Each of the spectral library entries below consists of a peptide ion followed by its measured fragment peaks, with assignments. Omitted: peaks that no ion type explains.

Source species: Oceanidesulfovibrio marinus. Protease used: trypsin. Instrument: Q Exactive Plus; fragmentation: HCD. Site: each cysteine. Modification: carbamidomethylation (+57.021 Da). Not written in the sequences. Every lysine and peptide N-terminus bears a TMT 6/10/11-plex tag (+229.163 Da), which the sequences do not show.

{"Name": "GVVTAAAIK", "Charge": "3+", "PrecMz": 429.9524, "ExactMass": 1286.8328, "mz": [376.275, 489.359, 657.413, 560.396, 568.365, 586.375, 728.450, 386.259, 485.328, 230.170, 799.487, 631.433, 639.401, 245.183, 629.416], "intensity": [100, 51, 39, 29, 26, 24, 20, 16, 15, 15, 12, 9, 5, 4, 4], "annotation": ["y(1)", "y(2)", "b(5)", "y(3)", "b(4)-H2O", "b(4)", "b(6)", "b(2)", "b(3)", "tag ion", "b(7)", "y(4)", "b(5)-H2O", "y(2)^2", "a(5)"]}
Reliability: 0.99

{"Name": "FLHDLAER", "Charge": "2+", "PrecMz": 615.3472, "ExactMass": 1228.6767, "mz": [175.119, 488.282, 230.170, 742.408, 371.707, 377.238, 490.321, 428.249, 110.071, 1055.568, 853.453, 349.243, 740.369, 606.834, 463.768, 528.290, 627.381, 855.499, 926.529, 606.339, 158.092, 603.309, 358.172, 120.081, 112.087, 287.135, 375.197], "intensity": [100, 100, 79, 68, 40, 33, 23, 22, 16, 14, 14, 13, 12, 12, 12, 12, 9, 9, 9, 9, 8, 8, 6, 6, 6, 6, 5], "annotation": ["y(1)", "y(4)", "tag ion", "b(4)", "b(4)^2", "b(1)", "b(2)", "b(5)^2", "immonium H", "b(7)", "y(7)", "a(1)", "y(6)", "p-NH3^2", "b(6)^2", "b(7)^2", "b(3)", "b(5)", "b(6)", "p-H2O^2", "y(1)-NH3", "y(5)", "y(3)-NH3", "immonium F", "immonium R-NH3", "y(2)-NH3", "y(3)"]}
Reliability: 0.99

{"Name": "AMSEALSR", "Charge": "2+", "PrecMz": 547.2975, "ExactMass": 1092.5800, "mz": [175.119, 230.170, 719.357, 538.291, 648.321, 245.124, 446.271, 301.207, 832.442, 158.092, 793.388, 273.211, 432.247, 112.087, 919.471, 620.324, 662.346, 358.208, 519.281, 262.150, 804.450, 102.055], "intensity": [100, 68, 65, 50, 49, 43, 39, 39, 37, 30, 20, 13, 13, 12, 12, 10, 9, 7, 7, 6, 6, 4], "annotation": ["y(1)", "tag ion", "b(5)", "p-H2O^2", "b(4)", "y(2)-NH3", "y(4)", "b(1)", "b(6)", "y(1)-NH3", "y(7)", "a(1)", "b(2)", "immonium R-NH3", "b(7)", "a(4)", "y(6)", "y(3)-NH3", "b(3)", "y(2)", "a(6)", "immonium E"]}
Reliability: 0.99

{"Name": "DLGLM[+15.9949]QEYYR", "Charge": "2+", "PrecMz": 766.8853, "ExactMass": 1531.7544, "mz": [734.885, 175.119, 230.170, 136.076, 345.196, 501.245, 628.386, 968.528, 321.155, 458.280, 1124.572, 757.875, 487.307, 600.394, 515.303, 1011.493, 158.092, 1188.574, 112.087, 430.286], "intensity": [100, 13, 13, 8, 7, 4, 3, 2, 2, 2, 2, 2, 2, 2, 2, 2, 2, 1, 1, 1], "annotation": ["p-CH4SO^2", "y(1)", "tag ion", "immonium Y", "b(1)", "y(3)", "b(4)", "b(7)-CH4SO", "y(2)-NH3", "b(2)", "y(9)-CH4SO", "p-H2O^2", "a(3)", "a(4)", "b(3)", "y(8)-CH4SO", "y(1)-NH3", "y(9)", "immonium R-NH3", "a(2)"]}
Reliability: 0.99